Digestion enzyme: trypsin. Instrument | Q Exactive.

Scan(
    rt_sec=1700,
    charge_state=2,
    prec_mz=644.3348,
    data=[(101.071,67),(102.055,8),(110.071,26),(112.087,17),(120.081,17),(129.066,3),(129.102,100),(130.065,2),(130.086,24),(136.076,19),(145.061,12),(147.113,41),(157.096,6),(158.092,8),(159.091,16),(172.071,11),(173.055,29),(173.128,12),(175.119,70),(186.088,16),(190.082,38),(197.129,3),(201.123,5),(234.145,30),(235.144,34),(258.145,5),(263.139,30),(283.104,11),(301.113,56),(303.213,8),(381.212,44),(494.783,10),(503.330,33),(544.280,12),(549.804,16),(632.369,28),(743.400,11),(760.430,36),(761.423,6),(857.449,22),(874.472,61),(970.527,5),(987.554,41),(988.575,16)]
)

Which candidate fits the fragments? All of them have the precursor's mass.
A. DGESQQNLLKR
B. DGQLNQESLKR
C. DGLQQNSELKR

Answer: B

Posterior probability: 0.99
Annotated peaks: immonium Q (101.071), immonium E (102.055), immonium R-NH3 (112.087), a2 (145.061), y1-NH3 (158.092), b2 (173.055), int. SL-CO (173.128), y1 (175.119), int. GQ (186.088), int. SL (201.123), b3-H2O (283.104), b3 (301.113), y2 (303.213), y4 (503.330), y5 (632.369), y6-NH3 (743.400), y6 (760.430), y7-NH3 (857.449), y7 (874.472), y8-NH3 (970.527), y8 (987.554)